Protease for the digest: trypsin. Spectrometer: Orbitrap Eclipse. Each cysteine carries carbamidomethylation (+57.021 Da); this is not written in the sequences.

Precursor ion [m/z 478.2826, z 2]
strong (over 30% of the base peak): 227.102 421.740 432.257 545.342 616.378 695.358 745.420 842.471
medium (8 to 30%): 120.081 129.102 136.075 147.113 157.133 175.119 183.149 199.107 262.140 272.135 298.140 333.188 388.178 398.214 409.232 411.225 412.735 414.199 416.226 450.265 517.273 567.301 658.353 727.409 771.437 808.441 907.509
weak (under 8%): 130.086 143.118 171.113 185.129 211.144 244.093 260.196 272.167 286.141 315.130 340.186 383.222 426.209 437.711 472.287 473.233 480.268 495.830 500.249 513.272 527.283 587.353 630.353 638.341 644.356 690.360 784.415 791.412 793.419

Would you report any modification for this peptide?
No, nothing to report.

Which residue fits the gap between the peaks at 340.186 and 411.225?
For a gap of 71.039, the match is alanine (A), with residue mass 71.037.

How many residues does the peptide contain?
9 residues.

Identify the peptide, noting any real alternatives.
LPEALVSAR
Match probability: 0.99
Close rivals: none found

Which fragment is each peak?
m/z 421.74: y8++
m/z 745.42: y7
m/z 616.38: y6
m/z 842.47: y8
m/z 545.34: y5
m/z 227.10: PE internal
m/z 432.26: y4
m/z 298.14: PEA internal
m/z 175.12: y1
m/z 199.11: PE-CO internal
m/z 333.19: y3
m/z 183.15: a2
m/z 411.23: b4
m/z 157.13: AL-CO internal
m/z 727.41: y7-H2O
m/z 412.74: y8-H2O++
m/z 211.14: b2
m/z 185.13: AL internal
m/z 340.19: b3
Probable co-eluting peptide: IGDAAVVIGASAPHR (3+, m/z 478.60): b2 171.11, b3 286.14, y3 409.23, y4 480.27, b6 527.28, y5 567.30, y6 638.34, y7 695.36, y8 808.44, y9 907.51